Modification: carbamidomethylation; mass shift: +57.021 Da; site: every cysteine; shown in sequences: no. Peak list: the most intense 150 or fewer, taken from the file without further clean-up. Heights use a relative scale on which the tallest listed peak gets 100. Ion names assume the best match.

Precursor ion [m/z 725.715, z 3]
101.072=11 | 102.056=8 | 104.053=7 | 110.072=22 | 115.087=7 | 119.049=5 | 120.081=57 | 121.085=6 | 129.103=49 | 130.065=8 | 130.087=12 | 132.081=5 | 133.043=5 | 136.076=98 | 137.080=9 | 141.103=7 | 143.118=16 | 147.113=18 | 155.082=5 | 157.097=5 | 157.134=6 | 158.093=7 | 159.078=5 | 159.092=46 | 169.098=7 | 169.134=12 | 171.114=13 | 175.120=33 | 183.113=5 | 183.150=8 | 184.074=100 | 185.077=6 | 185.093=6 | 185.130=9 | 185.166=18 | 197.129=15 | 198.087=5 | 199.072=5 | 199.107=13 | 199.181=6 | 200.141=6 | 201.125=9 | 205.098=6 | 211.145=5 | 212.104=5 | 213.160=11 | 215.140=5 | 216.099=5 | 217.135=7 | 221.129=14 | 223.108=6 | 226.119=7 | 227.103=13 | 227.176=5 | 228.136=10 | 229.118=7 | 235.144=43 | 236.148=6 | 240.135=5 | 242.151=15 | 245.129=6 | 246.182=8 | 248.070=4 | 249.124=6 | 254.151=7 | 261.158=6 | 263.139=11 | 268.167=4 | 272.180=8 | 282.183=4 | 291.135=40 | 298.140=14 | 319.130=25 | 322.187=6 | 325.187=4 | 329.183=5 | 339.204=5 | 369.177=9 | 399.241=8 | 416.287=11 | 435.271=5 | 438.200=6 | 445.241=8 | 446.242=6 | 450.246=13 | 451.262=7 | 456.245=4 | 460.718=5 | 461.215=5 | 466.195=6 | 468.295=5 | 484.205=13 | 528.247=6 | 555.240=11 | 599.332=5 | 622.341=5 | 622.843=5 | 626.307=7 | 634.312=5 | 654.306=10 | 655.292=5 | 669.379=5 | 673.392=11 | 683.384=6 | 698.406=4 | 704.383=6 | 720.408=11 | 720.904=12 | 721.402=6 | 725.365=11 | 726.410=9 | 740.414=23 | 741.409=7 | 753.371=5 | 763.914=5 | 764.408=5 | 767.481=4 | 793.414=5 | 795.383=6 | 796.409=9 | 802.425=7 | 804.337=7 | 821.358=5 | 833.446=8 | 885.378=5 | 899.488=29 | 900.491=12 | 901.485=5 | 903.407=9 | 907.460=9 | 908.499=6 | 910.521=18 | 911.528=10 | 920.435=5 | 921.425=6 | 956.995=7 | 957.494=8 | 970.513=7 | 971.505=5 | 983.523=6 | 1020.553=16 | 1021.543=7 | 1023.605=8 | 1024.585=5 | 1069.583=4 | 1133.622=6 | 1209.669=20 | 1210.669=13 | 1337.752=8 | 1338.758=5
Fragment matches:
| m/z | ion |
|---|---|
| 175.120 | y1 +R |
| 322.187 | y2 +F |
| 435.271 | y3 +I |
| 683.384 | y5 +TF |
| 740.414 | y6 +G |
| 910.521 | y8 +GL |
| 1023.605 | y9 +L |
| 1209.669 | y11 +GE |
| 1337.752 | y12 +K |
| 669.379 | y12^2 |
| 956.995 | y18^2 |
| 263.139 | b2 +VY |
| 158.093 | y1-17 |
| 245.129 | b2-18 |
| 235.144 | a2 |
| 198.087 | internal-GTG-18 |
| 216.099 | internal-GTG |
| 228.136 | internal-GLG |
| 329.183 | internal-GTGL |
| 102.056 | E immonium |
| 120.081 | F immonium |
| 133.043 | C(cam) immonium |
| 136.076 | Y immonium |
| 121.085 | F immonium isotope |
| 137.080 | Y immonium isotope |
| 236.148 | a2 isotope |
| 911.528 | y8 isotope |
| 957.494 | y18^2 isotope |
| 1210.669 | y11 isotope |
| 1338.758 | y12 isotope |
Candidates, best first:
  VYSCGTGLKGELGLGTFIFR | very high
PTMs: only the fixed ones | Molecular formula: C99H155N25O28S | Monoisotopic mass: 2174.1194 Da | Matched intensity: 28% | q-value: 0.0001 | Protein match: Alpha-tubulin suppressor protein Aats1 (NCU00469, Q7RXX6) | Position in protein: 126-145 | Observed mass: 2174.123 Da | Residues the ladder does not order: V1-Y2, S3-L8, G10-E11, G13-L14, T16-F17

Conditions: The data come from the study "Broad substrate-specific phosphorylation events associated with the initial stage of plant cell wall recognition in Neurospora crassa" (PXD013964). In terms of species, the sample is from Neurospora crassa. The sample: strain: FGSC 2489; genotype: wild type; medium: Vogel's salts, pre-grown on 2% sucrose; treatment: D-xylose; dose: 2 mM; time: 2 minute. Digestion was done with trypsin. Run on Q Exactive.